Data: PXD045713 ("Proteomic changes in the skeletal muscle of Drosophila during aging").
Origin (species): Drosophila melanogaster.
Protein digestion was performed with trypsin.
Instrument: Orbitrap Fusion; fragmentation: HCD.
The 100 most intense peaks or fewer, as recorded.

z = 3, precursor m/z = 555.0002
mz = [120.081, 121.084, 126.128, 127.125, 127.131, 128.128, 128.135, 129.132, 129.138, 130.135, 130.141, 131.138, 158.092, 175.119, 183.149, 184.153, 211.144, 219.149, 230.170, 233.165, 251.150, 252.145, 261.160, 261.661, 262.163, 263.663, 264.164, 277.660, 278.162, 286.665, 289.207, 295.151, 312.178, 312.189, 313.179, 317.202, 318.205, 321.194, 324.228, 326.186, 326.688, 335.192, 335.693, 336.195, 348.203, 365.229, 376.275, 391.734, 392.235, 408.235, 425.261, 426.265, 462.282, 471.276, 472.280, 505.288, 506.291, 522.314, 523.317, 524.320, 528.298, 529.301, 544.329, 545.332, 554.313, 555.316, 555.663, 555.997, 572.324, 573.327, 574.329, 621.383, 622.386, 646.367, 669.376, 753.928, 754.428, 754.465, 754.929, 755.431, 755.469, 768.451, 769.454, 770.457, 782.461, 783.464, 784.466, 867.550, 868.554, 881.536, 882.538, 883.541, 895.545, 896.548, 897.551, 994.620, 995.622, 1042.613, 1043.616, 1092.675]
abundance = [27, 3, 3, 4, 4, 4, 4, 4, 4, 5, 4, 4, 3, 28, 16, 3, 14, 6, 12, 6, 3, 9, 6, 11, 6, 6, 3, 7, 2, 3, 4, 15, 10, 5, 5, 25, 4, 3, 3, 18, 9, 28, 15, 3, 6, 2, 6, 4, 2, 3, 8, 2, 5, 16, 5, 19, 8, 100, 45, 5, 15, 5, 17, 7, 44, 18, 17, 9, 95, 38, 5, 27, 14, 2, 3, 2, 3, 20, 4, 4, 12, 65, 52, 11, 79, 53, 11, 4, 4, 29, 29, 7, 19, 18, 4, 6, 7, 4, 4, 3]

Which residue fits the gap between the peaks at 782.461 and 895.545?
gap=113.084; residue=leucine or isoleucine (L/I); residue mass=113.084

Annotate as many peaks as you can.
y(1) = 175.119, y(2) = 312.178, y(3) = 425.261, y(4) = 522.314, y(4)++ = 261.661, y(5) = 621.383, y(6) = 768.451, y(7) = 881.536, y(8) = 994.620, b(1) = 317.202, b(3) = 471.276, b(4) = 572.324, b(5) = 669.376, b(6) = 782.461, b(7) = 895.545, b(8) = 1042.613, y(1)-NH3 = 158.092, y(2)-NH3 = 295.151, y(3)-NH3 = 408.235, y(4)-NH3 = 505.288, a(1) = 289.207, a(4) = 544.329, a(6) = 754.465, a(7) = 867.550, int PL-CO = 183.149, int PL = 211.144, int IF-CO = 233.165, int LH = 251.150, int IF = 261.160, int TPL = 312.189, int PLI = 324.228, int PLH = 348.203, imm(F) = 120.081, whole tag = 230.170, reporter = 126.128, reporter = 127.125, reporter = 127.131, reporter = 128.128, reporter = 128.135, reporter = 129.132, reporter = 129.138, reporter = 130.135, reporter = 130.141, reporter = 131.138, imm(F) iso1 = 121.084, int PL-CO iso1 = 184.153, y(4)++ iso1 = 262.163, b(1) iso1 = 318.205, y(3) iso1 = 426.265, b(3) iso1 = 472.280, y(4)-NH3 iso1 = 506.291, y(4) iso1 = 523.317, y(4) iso2 = 524.320, a(4) iso1 = 545.332, b(4) iso1 = 573.327, b(4) iso2 = 574.329, y(5) iso1 = 622.386, a(6) iso1 = 755.469, y(6) iso1 = 769.454, y(6) iso2 = 770.457, b(6) iso1 = 783.464, b(6) iso2 = 784.466, a(7) iso1 = 868.554, y(7) iso1 = 882.538, y(7) iso2 = 883.541, b(7) iso1 = 896.548, b(7) iso2 = 897.551, y(8) iso1 = 995.622, b(8) iso1 = 1043.616

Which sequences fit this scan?
(+229.16)-SPGTPLIFVPLHR (confidence 99%)